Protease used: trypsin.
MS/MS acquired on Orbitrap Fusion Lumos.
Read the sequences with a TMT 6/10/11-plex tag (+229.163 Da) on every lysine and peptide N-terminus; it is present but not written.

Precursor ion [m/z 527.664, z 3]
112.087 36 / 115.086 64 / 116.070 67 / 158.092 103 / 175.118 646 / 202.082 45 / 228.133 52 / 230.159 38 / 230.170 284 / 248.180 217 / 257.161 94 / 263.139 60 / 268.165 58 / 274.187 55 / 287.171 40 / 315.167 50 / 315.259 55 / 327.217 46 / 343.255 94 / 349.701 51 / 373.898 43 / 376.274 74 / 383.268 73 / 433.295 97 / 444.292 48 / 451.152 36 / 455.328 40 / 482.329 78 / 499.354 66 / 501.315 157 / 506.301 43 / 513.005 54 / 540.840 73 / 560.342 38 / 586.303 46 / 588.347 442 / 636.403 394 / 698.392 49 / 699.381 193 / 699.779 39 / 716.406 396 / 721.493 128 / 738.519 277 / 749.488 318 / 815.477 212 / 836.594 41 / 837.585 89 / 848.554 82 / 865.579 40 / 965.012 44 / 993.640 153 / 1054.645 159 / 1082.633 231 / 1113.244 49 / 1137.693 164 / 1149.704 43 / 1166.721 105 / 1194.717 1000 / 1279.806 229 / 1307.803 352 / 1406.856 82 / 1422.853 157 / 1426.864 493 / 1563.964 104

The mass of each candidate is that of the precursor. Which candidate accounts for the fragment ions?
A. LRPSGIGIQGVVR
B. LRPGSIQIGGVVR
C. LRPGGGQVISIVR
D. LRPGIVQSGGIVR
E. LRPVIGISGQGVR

D; LRPGIVQSGGIVR.

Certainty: very strong, 99%
Fragment ions: b10 (1194.717); y1 (175.118); y6 (588.347); y7 (716.406); b4-NH3 (636.403); b11 (1307.803); b5-NH3 (749.488); cleaved tag (230.170); y11 (1082.633); a11 (1279.806); y8 (815.477); y7-NH3 (699.381); b9 (1137.693); y5 (501.315); b7 (993.640); a10 (1166.721); y1-NH3 (158.092); b6(2+) (433.295); b1 (343.255); y2-NH3 (257.161); a6 (837.585); b6-NH3 (848.554); b12 (1406.856); b2-NH3 (482.329); b8(2+) (540.840); b2 (499.354); PGI internal (268.165); a1 (315.259); y2 (274.187); VQ internal (228.133); y7-H2O(2+) (349.701); VQS internal (315.167); y7-H2O (698.392); y4 (444.292); b4(2+) (327.217); SGG internal (202.082); b6 (865.579); b9-H2O(2+) (560.342); Imm-R-NH3 (112.087)